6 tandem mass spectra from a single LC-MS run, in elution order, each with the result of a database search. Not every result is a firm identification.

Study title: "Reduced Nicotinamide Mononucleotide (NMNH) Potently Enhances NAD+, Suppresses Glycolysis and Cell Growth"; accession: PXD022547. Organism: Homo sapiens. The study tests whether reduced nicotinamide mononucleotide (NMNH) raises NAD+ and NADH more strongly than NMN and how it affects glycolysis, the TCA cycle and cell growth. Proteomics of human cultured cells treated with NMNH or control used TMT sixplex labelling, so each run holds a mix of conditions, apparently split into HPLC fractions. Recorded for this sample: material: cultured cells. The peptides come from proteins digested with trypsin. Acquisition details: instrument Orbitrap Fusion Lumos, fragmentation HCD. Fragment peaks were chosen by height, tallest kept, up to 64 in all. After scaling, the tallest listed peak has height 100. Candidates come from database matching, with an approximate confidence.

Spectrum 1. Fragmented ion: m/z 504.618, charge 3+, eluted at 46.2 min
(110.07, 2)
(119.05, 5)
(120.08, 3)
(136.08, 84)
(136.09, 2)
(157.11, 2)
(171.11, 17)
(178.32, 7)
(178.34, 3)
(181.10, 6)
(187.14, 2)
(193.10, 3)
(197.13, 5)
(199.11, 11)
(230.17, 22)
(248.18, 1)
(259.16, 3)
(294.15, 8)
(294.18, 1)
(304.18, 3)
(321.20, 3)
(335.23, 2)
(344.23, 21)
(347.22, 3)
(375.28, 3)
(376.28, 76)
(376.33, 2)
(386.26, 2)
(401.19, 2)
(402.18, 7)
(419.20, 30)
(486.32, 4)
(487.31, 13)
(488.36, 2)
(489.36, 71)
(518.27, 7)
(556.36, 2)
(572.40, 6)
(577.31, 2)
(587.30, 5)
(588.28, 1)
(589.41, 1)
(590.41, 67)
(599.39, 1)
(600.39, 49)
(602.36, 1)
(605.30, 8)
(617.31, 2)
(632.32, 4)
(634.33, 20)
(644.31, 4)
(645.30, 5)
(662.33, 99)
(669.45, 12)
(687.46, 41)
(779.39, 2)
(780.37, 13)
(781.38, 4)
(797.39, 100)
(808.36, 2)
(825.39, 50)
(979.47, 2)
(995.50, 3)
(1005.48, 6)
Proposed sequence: RFDVSGYPTLK(+229.16), 50%; alternatively RFDVSGYPTIK(+229.16), 50%
Leucine and isoleucine cannot be told apart here.
Peak annotations (best match): a7 at 797.39, b6 at 662.33, Y immonium at 136.08, y1 at 376.28, y2 at 489.36, y3 at 590.41, b7 at 825.39, y4 at 687.46, b3 at 419.20, cleaved tag at 230.17, y4(2+) at 344.23, a6 at 634.33, int. PT-28 at 171.11, y4-18 at 669.45, int. PT at 199.11, b5-18(2+) at 294.15, b5 at 605.30, b3-17 at 402.18, b4 at 518.27, int. PT-18 at 181.10, b9-18 at 1005.48, y3-18 at 572.40, b6-17 at 645.30, b5-18 at 587.30, b6-18 at 644.31, F immonium at 120.08, b2 at 304.18, a5 at 577.31, y4-18(2+) at 335.23, b7-17 at 808.36, b3-18 at 401.19, b5-17 at 588.28

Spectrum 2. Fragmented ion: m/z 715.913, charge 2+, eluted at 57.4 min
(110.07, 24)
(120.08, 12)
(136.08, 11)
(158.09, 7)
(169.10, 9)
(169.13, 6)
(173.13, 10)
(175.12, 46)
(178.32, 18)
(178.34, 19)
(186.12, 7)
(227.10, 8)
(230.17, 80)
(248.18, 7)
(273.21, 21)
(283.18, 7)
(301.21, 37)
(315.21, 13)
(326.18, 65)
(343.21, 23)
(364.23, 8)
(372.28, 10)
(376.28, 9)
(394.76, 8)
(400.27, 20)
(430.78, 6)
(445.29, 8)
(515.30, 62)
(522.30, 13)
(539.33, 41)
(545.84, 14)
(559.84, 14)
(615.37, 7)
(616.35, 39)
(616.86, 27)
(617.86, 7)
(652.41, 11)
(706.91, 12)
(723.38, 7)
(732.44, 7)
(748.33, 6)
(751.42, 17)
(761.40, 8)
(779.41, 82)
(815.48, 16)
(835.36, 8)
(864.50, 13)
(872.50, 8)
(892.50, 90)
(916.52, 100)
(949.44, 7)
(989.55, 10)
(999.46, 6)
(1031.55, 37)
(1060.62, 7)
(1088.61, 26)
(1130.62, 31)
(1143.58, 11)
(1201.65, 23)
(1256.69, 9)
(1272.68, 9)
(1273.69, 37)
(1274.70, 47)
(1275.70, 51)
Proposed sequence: (+229.16)-AVDTYIPVPAR, 99%
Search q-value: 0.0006
Peak annotations: y8 at 916.52, b6 at 892.50, b5 at 779.41, cleaved tag at 230.17, y3-17 at 326.18, b3 at 515.30, y1 at 175.12, y5 at 539.33, b4 at 616.35, y9 at 1031.55, b1 at 301.21, y10 at 1130.62, b8 at 1088.61, y3 at 343.21, a1 at 273.21, b2 at 400.27, a5 at 751.42, y7 at 815.48, y5-17 at 522.30, a6 at 864.50, prec-18(2+) at 706.91, Y immonium at 136.08, y6 at 652.41, b7 at 989.55, a2 at 372.28, int. PA at 169.10, b5-18 at 761.40, a8 at 1060.62, y1-17 at 158.09

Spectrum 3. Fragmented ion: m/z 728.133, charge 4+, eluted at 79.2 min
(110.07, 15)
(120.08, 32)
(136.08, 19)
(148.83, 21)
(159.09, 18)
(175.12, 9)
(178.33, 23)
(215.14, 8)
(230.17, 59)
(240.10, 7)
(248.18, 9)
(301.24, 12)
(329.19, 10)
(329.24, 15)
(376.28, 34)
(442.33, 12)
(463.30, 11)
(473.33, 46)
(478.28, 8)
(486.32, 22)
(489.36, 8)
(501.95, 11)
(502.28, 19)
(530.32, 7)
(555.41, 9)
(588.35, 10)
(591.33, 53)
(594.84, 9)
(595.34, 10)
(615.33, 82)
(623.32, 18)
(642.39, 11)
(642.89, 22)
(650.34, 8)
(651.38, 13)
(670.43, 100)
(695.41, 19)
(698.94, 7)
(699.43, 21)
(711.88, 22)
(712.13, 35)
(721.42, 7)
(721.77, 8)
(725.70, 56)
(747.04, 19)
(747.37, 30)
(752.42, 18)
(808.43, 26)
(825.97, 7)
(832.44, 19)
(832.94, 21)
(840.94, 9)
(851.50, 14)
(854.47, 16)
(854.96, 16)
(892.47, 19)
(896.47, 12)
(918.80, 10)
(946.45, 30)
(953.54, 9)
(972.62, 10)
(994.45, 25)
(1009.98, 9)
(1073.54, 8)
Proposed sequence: (+229.16)-VLIDIREYWM(+15.99)DPEGEMK(+229.16)PGR picked at isotope +1, 60%; alternatively (+229.16)-VLIDIREYWMDPEGEM(+15.99)K(+229.16)PGR picked at isotope +1, 15%
The fragments leave the site open.
Peak annotations (best match): b4 at 670.43, y9(2+) at 615.33, cleaved tag at 230.17, prec-64(4+)+i at 712.13, y16(3+)+i at 747.37, prec-64(4+) at 711.88, Y immonium at 136.08, y7(2+) at 502.28, y16(3+) at 747.04, W immonium at 159.09, b1 at 329.24, a1 at 301.24, b2 at 442.33, y3 at 329.19, y1 at 175.12, b3 at 555.41

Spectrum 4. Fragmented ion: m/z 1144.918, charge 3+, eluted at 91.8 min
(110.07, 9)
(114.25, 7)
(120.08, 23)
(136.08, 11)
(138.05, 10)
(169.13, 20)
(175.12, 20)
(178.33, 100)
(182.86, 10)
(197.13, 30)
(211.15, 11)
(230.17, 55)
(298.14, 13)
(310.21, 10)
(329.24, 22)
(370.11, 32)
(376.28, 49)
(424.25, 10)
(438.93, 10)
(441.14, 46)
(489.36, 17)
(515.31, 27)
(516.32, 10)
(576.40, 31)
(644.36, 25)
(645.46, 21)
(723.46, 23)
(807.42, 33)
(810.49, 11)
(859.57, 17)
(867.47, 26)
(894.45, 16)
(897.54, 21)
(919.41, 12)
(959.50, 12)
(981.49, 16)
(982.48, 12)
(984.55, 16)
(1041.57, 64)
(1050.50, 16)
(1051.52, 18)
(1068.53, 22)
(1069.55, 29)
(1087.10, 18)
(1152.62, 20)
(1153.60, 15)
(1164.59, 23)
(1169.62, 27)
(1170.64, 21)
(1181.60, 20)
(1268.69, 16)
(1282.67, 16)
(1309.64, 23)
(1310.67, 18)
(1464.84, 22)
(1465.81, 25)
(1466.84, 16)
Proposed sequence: (+229.16)-VWEYSSSIQNSDNDLPVVQGSSSFSLK(+229.16) picked at isotope +1, 98%
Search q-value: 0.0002
Peak annotations: y8 at 1041.57, cleaved tag at 230.17, y1 at 376.28, b4 at 807.42, y3 at 576.40, int. PV at 197.13, y9 at 1169.62, b2 at 515.31, b3 at 644.36, y4 at 723.46, F immonium at 120.08, y12 at 1464.84, b7 at 1068.53, b1 at 329.24, y6 at 897.54, int. PV-28 at 169.13, y9-17 at 1152.62, b8 at 1181.60, y2 at 489.36, y10 at 1268.69, b6 at 981.49, y7 at 984.55, b5 at 894.45, b7-18 at 1050.50, a8 at 1153.60, int. LP at 211.15, y5 at 810.49, Y immonium at 136.08, int. PVVQ at 424.25, int. LPV at 310.21

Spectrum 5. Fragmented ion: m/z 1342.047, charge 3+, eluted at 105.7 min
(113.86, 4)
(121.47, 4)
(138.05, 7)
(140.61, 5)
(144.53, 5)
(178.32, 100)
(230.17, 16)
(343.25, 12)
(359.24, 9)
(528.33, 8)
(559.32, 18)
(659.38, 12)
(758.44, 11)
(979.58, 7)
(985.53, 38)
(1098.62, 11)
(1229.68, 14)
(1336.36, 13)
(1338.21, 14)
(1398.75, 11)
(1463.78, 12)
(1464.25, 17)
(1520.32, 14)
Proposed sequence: (+229.16)-LGQMVLSGVDTVLGK(+229.16)SEEWADNHLPLTDAELAR picked at isotope +1, 90%
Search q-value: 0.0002
Peak annotations: y9 at 985.53, y5 at 559.32, cleaved tag at 230.17, b10 at 1229.68, y22-18(2+) at 1338.21, b1 at 343.25, b4 at 659.38, y10 at 1098.62, b5 at 758.44, y3 at 359.24, b3 at 528.33

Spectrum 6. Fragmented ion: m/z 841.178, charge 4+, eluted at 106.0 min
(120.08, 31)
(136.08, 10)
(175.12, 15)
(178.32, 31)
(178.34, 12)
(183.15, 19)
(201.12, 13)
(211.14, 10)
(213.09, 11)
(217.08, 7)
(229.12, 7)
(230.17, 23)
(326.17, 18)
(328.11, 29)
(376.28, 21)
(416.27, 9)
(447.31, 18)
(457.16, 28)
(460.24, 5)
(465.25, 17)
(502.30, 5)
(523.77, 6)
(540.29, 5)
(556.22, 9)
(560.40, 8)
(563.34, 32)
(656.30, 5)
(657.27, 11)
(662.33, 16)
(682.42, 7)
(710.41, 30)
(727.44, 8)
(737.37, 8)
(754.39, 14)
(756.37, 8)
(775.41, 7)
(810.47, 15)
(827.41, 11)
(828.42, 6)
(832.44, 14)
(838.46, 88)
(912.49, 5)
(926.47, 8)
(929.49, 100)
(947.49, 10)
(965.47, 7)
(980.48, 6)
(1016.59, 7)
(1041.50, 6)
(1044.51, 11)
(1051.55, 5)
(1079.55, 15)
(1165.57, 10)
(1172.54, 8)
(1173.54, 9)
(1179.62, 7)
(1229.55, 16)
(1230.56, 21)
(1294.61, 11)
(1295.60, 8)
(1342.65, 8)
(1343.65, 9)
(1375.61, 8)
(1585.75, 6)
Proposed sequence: (+229.16)-VSFFQPDDEVVGILPLDSEDPGLC(+57.02)EVVR picked at isotope +1, 99%
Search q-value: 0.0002
Peak annotations: y8 at 929.49, b5 at 838.46, b3 at 563.34, F immonium at 120.08, b4 at 710.41, int. PDD at 328.11, int. PDDE at 457.16, cleaved tag at 230.17, int. LP-28 at 183.15, int. PLD at 326.17, y8(2+) at 465.25, y5 at 662.33, a5 at 810.47, y1 at 175.12, y7 at 832.44, int. EV-28 at 201.12, int. PLDSED at 657.27, b9 at 1294.61, y9 at 1044.51, int. PD at 213.09, b8 at 1165.57, int. LP at 211.14, y10 at 1173.54, int. PDDEV at 556.22, b2 at 416.27, y12 at 1375.61, y6 at 775.41, int. SE at 217.08, int. EV at 229.12, y14 at 1585.75, int. PGLC(+57.02)EV at 656.30, y4 at 502.30